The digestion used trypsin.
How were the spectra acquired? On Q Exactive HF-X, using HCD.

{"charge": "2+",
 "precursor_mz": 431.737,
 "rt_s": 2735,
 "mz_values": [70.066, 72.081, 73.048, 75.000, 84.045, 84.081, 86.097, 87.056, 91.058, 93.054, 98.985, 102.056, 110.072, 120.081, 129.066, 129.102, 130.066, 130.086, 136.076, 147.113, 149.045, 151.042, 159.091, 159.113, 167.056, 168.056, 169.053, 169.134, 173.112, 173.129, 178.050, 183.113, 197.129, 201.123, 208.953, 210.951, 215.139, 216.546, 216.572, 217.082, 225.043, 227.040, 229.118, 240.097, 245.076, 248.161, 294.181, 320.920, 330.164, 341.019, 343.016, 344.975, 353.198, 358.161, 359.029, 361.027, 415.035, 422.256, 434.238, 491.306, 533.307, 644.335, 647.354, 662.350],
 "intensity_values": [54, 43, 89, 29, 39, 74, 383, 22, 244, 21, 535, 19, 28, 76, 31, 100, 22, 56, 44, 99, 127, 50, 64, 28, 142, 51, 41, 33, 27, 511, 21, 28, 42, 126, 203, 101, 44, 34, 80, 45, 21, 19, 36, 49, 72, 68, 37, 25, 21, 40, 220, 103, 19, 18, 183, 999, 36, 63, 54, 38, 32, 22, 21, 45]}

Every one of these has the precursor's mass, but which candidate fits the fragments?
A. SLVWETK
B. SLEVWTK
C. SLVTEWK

Choice B, SLEVWTK.

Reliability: very strong, 98%
Identified fragments: immonium V at 72.081, immonium E-H2O at 84.045, immonium K-NH3 at 84.081, immonium L/I at 86.097, immonium E at 102.056, y1-H2O at 129.102, y1-NH3 at 130.086, y1 at 147.113, immonium W at 159.091, a2 at 173.129, b2-H2O at 183.113, b2 at 201.123, y2 at 248.161, b3 at 330.164, y3 at 434.238, y4 at 533.307, y5-H2O at 644.335, y5 at 662.350